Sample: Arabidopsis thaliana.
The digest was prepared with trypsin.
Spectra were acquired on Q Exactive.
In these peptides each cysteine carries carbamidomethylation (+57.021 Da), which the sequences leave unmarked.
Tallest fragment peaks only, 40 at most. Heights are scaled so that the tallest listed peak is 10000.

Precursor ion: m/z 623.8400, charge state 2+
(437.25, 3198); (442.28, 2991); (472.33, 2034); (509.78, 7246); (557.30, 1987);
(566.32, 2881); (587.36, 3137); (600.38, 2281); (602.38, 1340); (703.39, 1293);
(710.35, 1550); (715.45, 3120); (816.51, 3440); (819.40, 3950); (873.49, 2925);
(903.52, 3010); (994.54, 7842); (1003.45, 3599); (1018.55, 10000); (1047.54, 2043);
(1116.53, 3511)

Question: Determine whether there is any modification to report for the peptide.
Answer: Nope.

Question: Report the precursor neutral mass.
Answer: With 1.00728 as the proton mass, (m/z − 1.00728) × 2 = 1245.665 Da.

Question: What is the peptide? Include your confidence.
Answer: DIDSTKDLIAR (confidence 99%)

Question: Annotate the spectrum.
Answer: y9 at 1018.55; y9^2 at 509.78; y5 at 587.36; y6 at 715.45; y8 at 903.52; y10^2 at 566.32; y4 at 472.33